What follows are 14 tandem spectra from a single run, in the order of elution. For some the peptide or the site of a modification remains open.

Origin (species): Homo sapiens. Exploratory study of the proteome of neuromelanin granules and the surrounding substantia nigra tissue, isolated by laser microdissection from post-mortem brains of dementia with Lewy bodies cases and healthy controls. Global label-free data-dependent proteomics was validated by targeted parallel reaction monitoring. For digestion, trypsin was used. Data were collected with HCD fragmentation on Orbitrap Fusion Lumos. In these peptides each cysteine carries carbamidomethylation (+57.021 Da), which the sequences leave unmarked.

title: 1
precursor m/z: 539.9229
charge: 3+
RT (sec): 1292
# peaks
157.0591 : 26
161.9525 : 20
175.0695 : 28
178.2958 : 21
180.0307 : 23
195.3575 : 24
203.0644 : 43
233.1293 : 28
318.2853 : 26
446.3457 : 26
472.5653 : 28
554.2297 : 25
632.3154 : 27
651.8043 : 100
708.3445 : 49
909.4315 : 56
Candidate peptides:
* SDIGAHQPGM[Oxidation]SLSSSK [about even]
Annotated peaks: 909.4315 is y9; 651.8043 is y13(2+); 708.3445 is y14(2+); 203.0644 is b2; 175.0695 is a2

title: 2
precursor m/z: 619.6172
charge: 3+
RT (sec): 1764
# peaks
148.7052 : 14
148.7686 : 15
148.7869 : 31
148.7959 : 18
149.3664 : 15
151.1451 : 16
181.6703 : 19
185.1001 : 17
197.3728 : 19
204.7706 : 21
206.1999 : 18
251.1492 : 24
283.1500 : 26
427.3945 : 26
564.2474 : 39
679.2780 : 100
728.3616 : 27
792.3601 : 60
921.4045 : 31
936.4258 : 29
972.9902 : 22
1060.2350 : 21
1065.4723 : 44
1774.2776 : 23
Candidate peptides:
* TDKTM[Oxidation]TELEIDM[Oxidation]NQR [highly likely]
Cleavages seen: 4 of 14
Annotated peaks: 564.2474 is y4; 679.2780 is y5; 792.3601 is y6; 921.4045 is y7; 936.4258 is b8; 1065.4723 is b9; 728.3616 is y6-64

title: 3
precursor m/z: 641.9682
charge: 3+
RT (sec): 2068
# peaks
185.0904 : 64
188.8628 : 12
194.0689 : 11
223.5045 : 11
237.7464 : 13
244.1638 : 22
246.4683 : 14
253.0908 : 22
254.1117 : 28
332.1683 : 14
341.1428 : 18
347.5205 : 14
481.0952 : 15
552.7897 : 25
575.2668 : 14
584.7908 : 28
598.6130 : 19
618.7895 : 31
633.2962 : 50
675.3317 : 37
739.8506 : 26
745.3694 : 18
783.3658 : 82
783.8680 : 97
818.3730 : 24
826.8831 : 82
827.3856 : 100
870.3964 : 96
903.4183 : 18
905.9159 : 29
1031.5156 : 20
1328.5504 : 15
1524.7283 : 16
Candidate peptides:
* [Acetyl]-AASSSEISEM[Oxidation]KGVEESPK [almost certain]
Cleavages seen: 10 of 17
Annotated peaks: 244.1638 is y2; 745.3694 is y7; 575.2668 is y10(2+); 618.7895 is y11(2+); 675.3317 is y12(2+); 739.8506 is y13(2+); 783.3658 is y14(2+); 826.8831 is y15(2+); 870.3964 is y16(2+); 905.9159 is y17(2+); 185.0904 is b2; 818.3730 is y15-17(2+); 254.1117 is b3-18; 341.1428 is b4-18; 783.8680 is y14(2+) M+1; 827.3856 is y15(2+) M+1

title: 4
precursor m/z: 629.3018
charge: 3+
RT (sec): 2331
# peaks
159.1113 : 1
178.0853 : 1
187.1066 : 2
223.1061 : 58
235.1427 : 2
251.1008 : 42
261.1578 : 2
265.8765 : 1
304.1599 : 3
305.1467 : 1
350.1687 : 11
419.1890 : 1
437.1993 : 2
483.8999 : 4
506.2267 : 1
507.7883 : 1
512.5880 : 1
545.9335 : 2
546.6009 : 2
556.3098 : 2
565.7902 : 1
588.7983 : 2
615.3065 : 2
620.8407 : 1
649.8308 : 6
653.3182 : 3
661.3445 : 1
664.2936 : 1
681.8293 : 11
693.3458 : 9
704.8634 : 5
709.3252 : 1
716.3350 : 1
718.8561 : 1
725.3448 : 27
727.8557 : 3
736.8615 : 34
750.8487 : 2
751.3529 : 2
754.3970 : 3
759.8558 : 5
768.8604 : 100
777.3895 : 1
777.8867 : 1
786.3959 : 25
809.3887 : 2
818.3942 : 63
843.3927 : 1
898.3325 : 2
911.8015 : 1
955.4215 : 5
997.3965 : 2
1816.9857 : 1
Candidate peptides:
* SYVSSGEM[Oxidation]M[Oxidation]VGGLAPGRR [highly likely]
Cleavages seen: 6 of 17
Annotated peaks: 588.7983 is y11(2+); 653.3182 is y12(2+); 681.8293 is y13(2+); 725.3448 is y14(2+); 768.8604 is y15(2+); 818.3942 is y16(2+); 545.9335 is y16(3+); 251.1008 is b2; 350.1687 is b3; 437.1993 is b4; 649.8308 is y13-64(2+); 693.3458 is y14-64(2+); 716.3350 is y14-18(2+); 736.8615 is y15-64(2+); 759.8558 is y15-18(2+); 786.3959 is y16-64(2+); 809.3887 is y16-18(2+); 419.1890 is b4-18; 223.1061 is a2; 159.1113 is internal-VS-28; 187.1066 is internal-VS

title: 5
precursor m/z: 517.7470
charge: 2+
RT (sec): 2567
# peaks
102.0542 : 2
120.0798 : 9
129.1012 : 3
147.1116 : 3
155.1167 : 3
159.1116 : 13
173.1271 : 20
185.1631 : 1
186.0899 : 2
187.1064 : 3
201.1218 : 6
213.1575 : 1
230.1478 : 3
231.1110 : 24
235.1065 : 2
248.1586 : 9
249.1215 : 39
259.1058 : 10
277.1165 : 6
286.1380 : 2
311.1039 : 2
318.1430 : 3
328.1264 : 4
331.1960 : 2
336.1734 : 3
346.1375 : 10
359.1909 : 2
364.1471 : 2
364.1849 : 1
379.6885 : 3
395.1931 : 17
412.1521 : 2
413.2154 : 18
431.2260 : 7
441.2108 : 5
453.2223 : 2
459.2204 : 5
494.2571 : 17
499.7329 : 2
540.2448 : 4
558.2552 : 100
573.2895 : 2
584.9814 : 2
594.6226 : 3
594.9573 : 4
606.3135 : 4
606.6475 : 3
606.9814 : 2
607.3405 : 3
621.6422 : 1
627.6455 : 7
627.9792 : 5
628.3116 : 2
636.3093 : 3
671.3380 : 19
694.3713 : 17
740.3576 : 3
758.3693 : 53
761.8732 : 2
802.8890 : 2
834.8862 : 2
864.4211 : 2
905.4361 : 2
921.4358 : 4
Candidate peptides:
* EFSIYM[Oxidation]TK [almost certain]
Cleavages seen: 7 of 7
Annotated peaks: 147.1116 is y1; 248.1586 is y2; 395.1931 is y3; 558.2552 is y4; 671.3380 is y5; 336.1734 is y5(2+); 758.3693 is y6; 379.6885 is y6(2+); 905.4361 is y7; 453.2223 is y7(2+); 277.1165 is b2; 364.1471 is b3; 129.1012 is y1-18; 230.1478 is y2-18; 331.1960 is y3-64; 494.2571 is y4-64; 540.2448 is y4-18; 607.3405 is y5-64; 694.3713 is y6-64; 740.3576 is y6-18; 259.1058 is b2-18; 346.1375 is b3-18; 459.2204 is b4-18; 102.0542 is a1; 249.1215 is a2; 173.1271 is internal-SI-28; 201.1218 is internal-SI; 235.1065 is internal-FS; 311.1039 is internal-YM[Oxidation]; 364.1849 is internal-SIY; 412.1521 is internal-YM[Oxidation]T; 120.0798 is immonium F

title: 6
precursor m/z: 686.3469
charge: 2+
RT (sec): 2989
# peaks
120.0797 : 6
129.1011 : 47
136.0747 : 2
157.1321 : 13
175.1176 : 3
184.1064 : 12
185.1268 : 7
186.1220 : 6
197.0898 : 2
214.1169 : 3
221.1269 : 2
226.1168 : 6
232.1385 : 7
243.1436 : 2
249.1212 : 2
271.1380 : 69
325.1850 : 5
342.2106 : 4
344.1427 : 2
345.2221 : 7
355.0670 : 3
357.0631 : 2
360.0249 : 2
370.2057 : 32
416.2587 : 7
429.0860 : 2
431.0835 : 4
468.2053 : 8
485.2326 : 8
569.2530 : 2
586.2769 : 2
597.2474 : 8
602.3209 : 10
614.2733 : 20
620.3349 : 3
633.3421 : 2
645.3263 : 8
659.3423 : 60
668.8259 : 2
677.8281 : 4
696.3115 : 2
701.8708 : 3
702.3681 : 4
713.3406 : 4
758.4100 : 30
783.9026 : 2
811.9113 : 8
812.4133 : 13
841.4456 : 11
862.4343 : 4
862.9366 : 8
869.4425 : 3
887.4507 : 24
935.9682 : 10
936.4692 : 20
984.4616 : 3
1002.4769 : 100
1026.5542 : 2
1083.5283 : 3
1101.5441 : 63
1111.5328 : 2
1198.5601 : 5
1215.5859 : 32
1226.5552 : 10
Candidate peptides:
* DPSAVSGVPGKDSR [about even]
Annotated peaks: 175.1176 is y1; 659.3423 is y6; 758.4100 is y7; 614.2733 is b7; 713.3406 is b8; 586.2769 is a7; 677.8281 is precursor-17(2+)

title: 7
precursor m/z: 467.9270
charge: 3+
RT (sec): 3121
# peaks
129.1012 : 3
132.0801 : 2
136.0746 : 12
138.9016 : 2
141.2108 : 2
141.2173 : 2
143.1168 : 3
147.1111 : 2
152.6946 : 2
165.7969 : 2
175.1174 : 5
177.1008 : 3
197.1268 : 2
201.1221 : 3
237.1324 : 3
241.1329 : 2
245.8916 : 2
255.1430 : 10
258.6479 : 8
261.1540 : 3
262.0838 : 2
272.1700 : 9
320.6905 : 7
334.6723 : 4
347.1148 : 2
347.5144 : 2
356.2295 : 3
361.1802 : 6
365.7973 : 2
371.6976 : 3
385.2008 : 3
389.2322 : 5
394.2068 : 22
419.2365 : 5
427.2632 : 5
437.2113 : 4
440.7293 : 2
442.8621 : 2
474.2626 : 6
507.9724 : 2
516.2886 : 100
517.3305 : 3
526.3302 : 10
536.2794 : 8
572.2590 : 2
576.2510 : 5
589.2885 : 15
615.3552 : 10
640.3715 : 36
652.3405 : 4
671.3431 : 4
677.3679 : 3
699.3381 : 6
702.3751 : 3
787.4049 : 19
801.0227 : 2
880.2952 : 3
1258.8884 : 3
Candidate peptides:
* HPDGIAVPVMLPR [about even]
Annotated peaks: 175.1174 is y1; 272.1700 is y2; 516.2886 is y4; 258.6479 is y4(2+); 615.3552 is y5; 787.4049 is b8; 394.2068 is b8(2+); 255.1430 is y2-17; 385.2008 is b8-18(2+); 197.1268 is internal-VP

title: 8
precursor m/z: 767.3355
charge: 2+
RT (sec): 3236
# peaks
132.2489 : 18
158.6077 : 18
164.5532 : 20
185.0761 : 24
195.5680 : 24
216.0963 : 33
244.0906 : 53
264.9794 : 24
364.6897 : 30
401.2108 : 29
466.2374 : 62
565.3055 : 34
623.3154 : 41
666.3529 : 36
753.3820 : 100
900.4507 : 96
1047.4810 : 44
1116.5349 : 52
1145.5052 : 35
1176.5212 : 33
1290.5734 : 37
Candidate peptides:
* NENEM[Oxidation]FSTVFSGR [almost certain]
Cleavages seen: 8 of 12
Annotated peaks: 466.2374 is y4; 565.3055 is y5; 666.3529 is y6; 753.3820 is y7; 900.4507 is y8; 1047.4810 is y9; 1176.5212 is y10; 1290.5734 is y11; 244.0906 is b2; 216.0963 is a2

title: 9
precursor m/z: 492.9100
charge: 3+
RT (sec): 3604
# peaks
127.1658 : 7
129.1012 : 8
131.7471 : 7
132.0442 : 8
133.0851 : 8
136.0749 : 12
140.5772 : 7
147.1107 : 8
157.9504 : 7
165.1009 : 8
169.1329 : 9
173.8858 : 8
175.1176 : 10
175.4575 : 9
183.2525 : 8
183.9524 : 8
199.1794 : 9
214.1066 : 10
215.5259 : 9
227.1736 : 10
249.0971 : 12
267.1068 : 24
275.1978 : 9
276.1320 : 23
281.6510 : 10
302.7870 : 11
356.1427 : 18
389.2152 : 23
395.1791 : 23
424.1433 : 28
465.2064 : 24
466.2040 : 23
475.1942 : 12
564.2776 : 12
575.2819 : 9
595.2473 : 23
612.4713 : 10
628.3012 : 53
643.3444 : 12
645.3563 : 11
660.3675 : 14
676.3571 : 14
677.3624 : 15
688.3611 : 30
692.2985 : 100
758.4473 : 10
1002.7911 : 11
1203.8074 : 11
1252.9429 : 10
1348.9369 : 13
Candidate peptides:
* FQLLEGPPESM[Oxidation]GR [almost certain]
Cleavages seen: 7 of 12
Annotated peaks: 175.1176 is y1; 466.2040 is y4; 595.2473 is y5; 692.2985 is y6; 395.1791 is y7(2+); 276.1320 is b2; 389.2152 is b3; 688.3611 is b6; 628.3012 is y6-64; 660.3675 is a6

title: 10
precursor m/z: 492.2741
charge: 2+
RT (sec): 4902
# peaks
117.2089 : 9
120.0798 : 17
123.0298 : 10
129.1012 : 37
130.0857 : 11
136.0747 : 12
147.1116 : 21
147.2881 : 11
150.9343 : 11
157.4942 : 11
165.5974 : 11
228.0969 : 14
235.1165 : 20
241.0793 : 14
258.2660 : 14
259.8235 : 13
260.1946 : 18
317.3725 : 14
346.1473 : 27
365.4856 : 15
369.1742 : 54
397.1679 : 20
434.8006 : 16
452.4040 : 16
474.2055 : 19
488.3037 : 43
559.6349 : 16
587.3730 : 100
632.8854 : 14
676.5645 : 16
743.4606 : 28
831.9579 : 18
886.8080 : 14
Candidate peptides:
* [Gln->pyro-Glu]-QEGVVDILK [almost certain]
Cleavages seen: 5 of 8
Annotated peaks: 147.1116 is y1; 260.1946 is y2; 488.3037 is y4; 587.3730 is y5; 743.4606 is y7; 241.0793 is b2; 397.1679 is b4; 129.1012 is y1-18; 130.0857 is y1-17; 369.1742 is a4

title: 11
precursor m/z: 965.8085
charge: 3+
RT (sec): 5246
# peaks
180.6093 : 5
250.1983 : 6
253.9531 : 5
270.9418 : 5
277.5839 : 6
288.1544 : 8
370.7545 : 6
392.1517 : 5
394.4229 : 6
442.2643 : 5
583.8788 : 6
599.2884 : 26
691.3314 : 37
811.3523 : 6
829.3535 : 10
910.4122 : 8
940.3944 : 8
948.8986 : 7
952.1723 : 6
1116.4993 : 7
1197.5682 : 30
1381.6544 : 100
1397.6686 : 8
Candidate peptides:
* SLSPEDAESLSVLSVPSPDTANQEPTPK [about even]
Annotated peaks: 442.2643 is y4; 1197.5682 is y11; 599.2884 is y11(2+); 1381.6544 is y13; 691.3314 is y13(2+); 288.1544 is b3; 829.3535 is b8; 1116.4993 is b11; 1397.6686 is b14-18

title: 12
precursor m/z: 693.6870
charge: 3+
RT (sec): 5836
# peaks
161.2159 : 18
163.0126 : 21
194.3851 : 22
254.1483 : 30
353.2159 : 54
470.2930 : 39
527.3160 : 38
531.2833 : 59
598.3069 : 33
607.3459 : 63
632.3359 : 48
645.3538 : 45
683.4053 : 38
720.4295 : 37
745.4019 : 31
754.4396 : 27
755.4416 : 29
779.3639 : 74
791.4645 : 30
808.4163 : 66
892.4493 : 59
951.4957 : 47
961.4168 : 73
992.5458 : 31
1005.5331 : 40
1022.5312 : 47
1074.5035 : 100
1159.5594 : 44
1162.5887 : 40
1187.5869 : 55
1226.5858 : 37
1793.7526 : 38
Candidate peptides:
* [Gln->pyro-Glu]-QQSDLDKYIILM[Oxidation]TLQDR [highly likely]
Cleavages seen: 6 of 16
Annotated peaks: 531.2833 is y4; 632.3359 is y5; 779.3639 is y6; 892.4493 is y7; 1005.5331 is y8; 961.4168 is b8; 1074.5035 is b9; 1187.5869 is b10

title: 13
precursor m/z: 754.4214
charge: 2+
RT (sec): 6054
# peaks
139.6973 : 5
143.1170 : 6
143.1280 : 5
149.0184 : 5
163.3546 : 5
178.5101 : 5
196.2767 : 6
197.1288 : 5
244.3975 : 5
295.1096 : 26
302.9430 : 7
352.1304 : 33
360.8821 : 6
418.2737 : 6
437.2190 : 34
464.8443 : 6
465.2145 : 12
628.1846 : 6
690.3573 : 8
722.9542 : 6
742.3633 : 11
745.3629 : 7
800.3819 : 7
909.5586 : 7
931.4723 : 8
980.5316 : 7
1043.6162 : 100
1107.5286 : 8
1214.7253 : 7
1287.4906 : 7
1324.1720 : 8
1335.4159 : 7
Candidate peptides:
* M[Oxidation]FGIPVVVAVNAFK [about even]
Annotated peaks: 1043.6162 is y10; 295.1096 is b2; 352.1304 is b3; 465.2145 is b4; 437.2190 is a4; 197.1288 is internal-PV

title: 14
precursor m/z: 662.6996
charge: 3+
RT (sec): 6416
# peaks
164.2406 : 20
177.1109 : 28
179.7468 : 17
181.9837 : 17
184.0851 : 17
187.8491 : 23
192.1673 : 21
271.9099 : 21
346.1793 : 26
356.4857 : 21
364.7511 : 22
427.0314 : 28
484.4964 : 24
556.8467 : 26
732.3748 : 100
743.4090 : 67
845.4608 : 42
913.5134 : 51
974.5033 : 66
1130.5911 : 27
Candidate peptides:
* M[Oxidation]VVIGAGVIGVELGSVWQR [highly likely]
Cleavages seen: 7 of 18
Annotated peaks: 732.3748 is y6; 845.4608 is y7; 974.5033 is y8; 1130.5911 is y10; 346.1793 is b3; 743.4090 is b8; 913.5134 is b10